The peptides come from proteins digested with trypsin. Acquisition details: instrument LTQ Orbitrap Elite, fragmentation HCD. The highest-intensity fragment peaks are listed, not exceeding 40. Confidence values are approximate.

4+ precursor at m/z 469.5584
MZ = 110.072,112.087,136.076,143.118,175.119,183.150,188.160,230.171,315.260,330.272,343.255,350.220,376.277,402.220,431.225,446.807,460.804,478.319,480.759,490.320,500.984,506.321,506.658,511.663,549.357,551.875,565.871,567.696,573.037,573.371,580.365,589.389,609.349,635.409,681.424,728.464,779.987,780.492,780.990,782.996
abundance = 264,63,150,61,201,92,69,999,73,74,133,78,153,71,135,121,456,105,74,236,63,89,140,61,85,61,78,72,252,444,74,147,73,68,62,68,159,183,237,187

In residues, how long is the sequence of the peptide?
10 residues in total.

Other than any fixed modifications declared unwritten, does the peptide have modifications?
Yes, record a TMT 6/10/11-plex tag on the N-terminus, a TMT 6/10/11-plex tag on K4 and a TMT 6/10/11-plex tag on K10.

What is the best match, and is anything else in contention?
[+229.1629]-LYGK[+229.1629]PIRVNK[+229.1629] (confidence 0.99)

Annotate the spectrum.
[(112.087, "imm R-NH3"), (136.076, "imm Y"), (230.171, "whole tag"), (315.260, "a1"), (343.255, "b1"), (376.277, "y1"), (460.804, "b4²⁺"), (478.319, "y6²⁺"), (490.320, "y2"), (506.321, "b2"), (511.663, "y9³⁺"), (565.871, "b6²⁺"), (589.389, "y3"), (635.409, "b7-NH3²⁺"), (728.464, "y4-NH3")]

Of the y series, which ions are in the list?
y1, y2, y3, y6 and y9.